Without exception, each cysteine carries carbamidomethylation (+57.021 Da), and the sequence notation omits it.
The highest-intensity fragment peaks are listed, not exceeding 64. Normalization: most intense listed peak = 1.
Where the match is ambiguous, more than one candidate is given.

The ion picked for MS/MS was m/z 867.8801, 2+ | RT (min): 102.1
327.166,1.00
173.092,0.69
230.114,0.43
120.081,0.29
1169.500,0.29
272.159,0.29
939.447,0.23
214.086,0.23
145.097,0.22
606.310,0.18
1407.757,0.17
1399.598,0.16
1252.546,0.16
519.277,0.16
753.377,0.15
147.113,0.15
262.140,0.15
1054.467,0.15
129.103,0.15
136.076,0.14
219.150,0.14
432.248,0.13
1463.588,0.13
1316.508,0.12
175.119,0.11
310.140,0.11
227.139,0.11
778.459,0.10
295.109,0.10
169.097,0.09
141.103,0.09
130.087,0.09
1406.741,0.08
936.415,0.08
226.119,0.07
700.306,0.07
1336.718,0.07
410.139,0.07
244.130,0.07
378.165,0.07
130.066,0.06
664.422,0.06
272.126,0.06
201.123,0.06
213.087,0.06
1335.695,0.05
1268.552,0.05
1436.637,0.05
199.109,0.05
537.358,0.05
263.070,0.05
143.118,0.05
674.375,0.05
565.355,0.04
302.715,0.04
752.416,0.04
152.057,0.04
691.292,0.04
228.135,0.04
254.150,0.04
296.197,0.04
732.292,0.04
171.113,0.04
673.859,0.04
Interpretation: TAVFM(ox)DDGEFSSGLDK (99%)
Formula: C74H111N17O29S
Error: +0.1 ppm
Explained intensity: 50%
Source protein: Cullin-2 (cul-2, Q17390)
Species: Caenorhabditis elegans
Measured neutral mass: 1733.746 Da
Fragment matches:
m/z 173.092: b2
m/z 120.081: imm(F)
m/z 1169.500: y11
m/z 272.159: b3
m/z 939.447: y9
m/z 145.097: a2
m/z 606.310: y6
m/z 1399.598: y13-CH4SO
m/z 519.277: y5
m/z 753.377: y7
m/z 147.113: y1
m/z 262.140: y2
m/z 1054.467: y10
m/z 129.103: y1-H2O
m/z 432.248: y4
m/z 1463.588: y13
m/z 1316.508: y12
m/z 295.109: FM(ox) internal
m/z 130.087: y1-NH3
m/z 700.306: y13-CH4SO++
m/z 410.139: FM(ox)D internal
m/z 244.130: y2-H2O
m/z 263.070: M(ox)D internal
m/z 143.118: AV-CO internal
m/z 254.150: b3-H2O
m/z 732.292: y13++
m/z 171.113: AV internal

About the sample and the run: Species in the dataset: Caenorhabditis elegans and Homo sapiens. Proteolytic enzyme: trypsin. Instrument used: Q Exactive HF. Fragmentation used: HCD.